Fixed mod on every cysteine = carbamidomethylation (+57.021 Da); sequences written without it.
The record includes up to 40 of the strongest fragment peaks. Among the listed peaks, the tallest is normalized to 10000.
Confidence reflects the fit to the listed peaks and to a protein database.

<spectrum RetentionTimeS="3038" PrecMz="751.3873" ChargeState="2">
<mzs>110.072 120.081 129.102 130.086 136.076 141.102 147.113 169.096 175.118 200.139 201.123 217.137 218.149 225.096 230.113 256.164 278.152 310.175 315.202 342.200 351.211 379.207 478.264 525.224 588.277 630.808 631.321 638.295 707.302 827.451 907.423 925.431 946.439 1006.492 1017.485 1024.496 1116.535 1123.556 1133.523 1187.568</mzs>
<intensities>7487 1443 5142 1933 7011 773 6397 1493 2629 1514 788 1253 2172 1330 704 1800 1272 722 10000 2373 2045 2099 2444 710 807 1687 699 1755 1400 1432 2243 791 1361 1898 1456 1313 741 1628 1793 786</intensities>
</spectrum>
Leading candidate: AGIHSGDSISVYPAK
Estimated probability: 99%
Bonds covered: 8 of 14; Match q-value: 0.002
Peak identities: immonium H at 110.072 | y1-H2O at 129.102 | y1-NH3 at 130.086 | immonium Y at 136.076 | int(PA-CO) at 141.102 | y1 at 147.113 | int(PA) at 169.096 | y2-H2O at 200.139 | y2-NH3 at 201.123 | y2 at 218.149 | int(HS) at 225.096 | y3 at 315.202 | a4 at 351.211 | b4 at 379.207 | y4 at 478.264 | y12++ at 630.808 | b7 at 638.295 | b8-H2O at 707.302 | b10-H2O at 907.423 | b10 at 925.431 | b11-H2O at 1006.492 | b11 at 1024.496 | y11 at 1123.556 | b12 at 1187.568

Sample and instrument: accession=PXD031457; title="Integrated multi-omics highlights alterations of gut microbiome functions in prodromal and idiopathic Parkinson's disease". Fecal proteins reduced (DTT), alkylated (iodoacetamide), SP3 bead clean-up, trypsin digestion, two peptide elution fractions; nanoLC on Acclaim PepMap C18 coupled via TriVersa NanoMate to Q Exactive HF, full MS 350-1550 m/z at 120,000 resolution, label-free. The sample: organism: human gut metagenome; material: feces. The peptides result from digestion with trypsin. MS instrument: Q Exactive HF.